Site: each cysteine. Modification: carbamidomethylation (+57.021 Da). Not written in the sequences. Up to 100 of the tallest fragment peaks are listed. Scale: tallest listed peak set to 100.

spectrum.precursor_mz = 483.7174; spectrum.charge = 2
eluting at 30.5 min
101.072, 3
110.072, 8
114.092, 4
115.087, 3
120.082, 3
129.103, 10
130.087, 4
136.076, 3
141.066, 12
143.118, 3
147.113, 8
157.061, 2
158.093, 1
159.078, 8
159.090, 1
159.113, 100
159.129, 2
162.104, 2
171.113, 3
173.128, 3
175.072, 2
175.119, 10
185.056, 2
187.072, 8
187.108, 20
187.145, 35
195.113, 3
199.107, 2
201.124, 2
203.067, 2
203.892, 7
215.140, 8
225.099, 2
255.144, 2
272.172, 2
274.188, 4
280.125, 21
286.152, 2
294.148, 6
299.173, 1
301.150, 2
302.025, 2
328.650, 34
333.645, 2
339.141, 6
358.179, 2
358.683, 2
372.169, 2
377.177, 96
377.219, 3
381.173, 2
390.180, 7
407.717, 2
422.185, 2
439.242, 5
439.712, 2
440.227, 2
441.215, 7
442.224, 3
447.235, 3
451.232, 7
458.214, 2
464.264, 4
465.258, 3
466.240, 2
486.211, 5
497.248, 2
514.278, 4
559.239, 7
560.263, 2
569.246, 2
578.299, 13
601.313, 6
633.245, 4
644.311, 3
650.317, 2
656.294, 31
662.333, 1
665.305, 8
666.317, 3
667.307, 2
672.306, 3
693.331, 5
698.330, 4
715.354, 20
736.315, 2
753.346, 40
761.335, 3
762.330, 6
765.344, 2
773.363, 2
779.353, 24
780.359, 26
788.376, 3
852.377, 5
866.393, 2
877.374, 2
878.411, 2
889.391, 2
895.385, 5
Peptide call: ADSDNW(kyn)VR (low, 40%)
Explained peaks: 158.093 [y1-NH3], 159.078 [a2], 159.090 [imm. W], 175.119 [y1], 187.072 [b2], 274.188 [y2], 447.235 [y3-NH3], 464.264 [y3], 578.299 [y4], 693.331 [y5], 780.359 [y6], 877.374 [y7-H2O], 895.385 [y7]

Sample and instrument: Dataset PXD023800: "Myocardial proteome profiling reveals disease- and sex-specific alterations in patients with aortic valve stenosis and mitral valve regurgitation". This one is from Homo sapiens. Left ventricular myocardial biopsies from patients with aortic valve stenosis, mitral valve regurgitation and healthy donor hearts were profiled by label-free proteomics to find disease- and sex-specific protein changes. Individual samples were measured on an Orbitrap Fusion, and a pooled reference peptide mix from all groups was measured on a Q Exactive HF-X. Experimental condition: run type: pooled QC; method: Q Exactive HF-X, label-free data-dependent acquisition, unfractionated. Digestion protease: trypsin. Fragmented using HCD.